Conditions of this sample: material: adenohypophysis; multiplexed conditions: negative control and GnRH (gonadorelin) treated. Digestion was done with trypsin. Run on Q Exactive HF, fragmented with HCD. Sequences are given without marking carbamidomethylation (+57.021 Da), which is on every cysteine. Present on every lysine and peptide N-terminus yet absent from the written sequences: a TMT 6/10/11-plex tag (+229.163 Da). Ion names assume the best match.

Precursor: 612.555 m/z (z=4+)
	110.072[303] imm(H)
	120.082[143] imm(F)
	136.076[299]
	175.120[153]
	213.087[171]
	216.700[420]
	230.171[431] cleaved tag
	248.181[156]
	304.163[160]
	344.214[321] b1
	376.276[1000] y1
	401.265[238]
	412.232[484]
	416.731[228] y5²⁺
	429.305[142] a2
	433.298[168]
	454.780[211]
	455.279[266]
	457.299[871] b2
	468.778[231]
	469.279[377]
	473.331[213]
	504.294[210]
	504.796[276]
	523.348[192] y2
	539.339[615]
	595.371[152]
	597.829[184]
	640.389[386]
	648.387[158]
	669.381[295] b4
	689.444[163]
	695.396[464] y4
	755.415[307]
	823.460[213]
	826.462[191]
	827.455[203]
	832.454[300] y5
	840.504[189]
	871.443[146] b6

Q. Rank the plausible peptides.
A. NLPDSDNEECLVHGDFK
Match confidence: high

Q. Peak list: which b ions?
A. b1, b2, b4 and b6.

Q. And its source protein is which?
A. Acyl-CoA dehydrogenase family member 11 (Acad11, B3DMA2), residues 206 to 222.

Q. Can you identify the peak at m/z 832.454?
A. The m/z 832.454 peak is y5, meaning the last 5 residues (HGDFK), charge 1+.

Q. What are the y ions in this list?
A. y1, y2, y4 and y5.